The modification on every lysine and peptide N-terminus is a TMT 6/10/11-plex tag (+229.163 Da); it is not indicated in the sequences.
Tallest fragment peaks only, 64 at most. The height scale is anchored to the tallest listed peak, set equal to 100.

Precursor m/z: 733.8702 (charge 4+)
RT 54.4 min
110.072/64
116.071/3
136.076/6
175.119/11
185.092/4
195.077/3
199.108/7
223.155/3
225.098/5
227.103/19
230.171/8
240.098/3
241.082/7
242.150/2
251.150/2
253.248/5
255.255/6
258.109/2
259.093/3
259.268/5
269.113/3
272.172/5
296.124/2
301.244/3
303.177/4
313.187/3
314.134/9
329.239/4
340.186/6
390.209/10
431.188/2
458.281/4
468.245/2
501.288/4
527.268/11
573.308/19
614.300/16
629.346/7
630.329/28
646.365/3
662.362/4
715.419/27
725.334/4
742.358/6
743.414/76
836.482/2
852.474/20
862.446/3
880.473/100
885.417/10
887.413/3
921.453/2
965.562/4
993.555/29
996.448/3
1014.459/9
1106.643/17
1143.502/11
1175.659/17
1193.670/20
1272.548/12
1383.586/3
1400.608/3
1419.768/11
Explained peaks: y1+ +R 175.119; y2+ +Q 303.177; y3+ +S 390.209; y4+ +H 527.268; y5+ +S 614.300; y6+ +Q 742.358; y7+ +E(+14.02) 885.417; y8+ +E 1014.459; y9+ +E 1143.502; y10+ +E 1272.548; y11+ +Q 1400.608; b1+ +V 329.239; b2+ +E 458.281; b3+ +D 573.308; b4+ +G 630.329; b5+ +L 743.414; b6+ +H 880.473; b7+ +I 993.555; b8+ +I 1106.643; b9+ +S 1193.670; b11+ +PE 1419.768; y6-NH3+ 725.334; y8-H2O+ 996.448; y11-NH3+ 1383.586; b9-H2O+ 1175.659; a1+ 301.244; a5+ 715.419; a6+ 852.474; a7+ 965.562; int(SP) 185.092; int(PE-CO) 199.108; int(LH-CO) 223.155; int(SH) 225.098; int(PE) 227.103; int(QE-H2O) 240.098; int(EE-H2O) 241.082; int(LQ) 242.150; int(LH) 251.150; int(QE) 258.109; int(EE) 259.093; int(SPE-H2O) 296.124; int(SPE) 314.134; int(PEL) 340.186; int(PELQ) 468.245; immonium H 110.072; cleaved tag 230.171
Top candidate: VEDGLHIISPELQEEEE(+14.02)QSHSQR
Confidence: good, 85%
Next best: none of these [speculative, 15%]
Modifications: methylation on E17 | Elemental formula: C121[13C]4H199N34[15N]O46 | Explained intensity: 90% | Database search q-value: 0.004 | Residues whose order the peaks leave open: P10-E11

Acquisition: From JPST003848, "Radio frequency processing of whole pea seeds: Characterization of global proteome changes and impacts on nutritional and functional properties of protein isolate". organism=Lathyrus oleraceus subsp. oleraceus. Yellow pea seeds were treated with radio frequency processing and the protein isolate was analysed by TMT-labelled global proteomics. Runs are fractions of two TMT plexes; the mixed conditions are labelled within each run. Experimental condition: material: seed protein isolate. Digestion enzyme: trypsin. MS instrument: Q Exactive.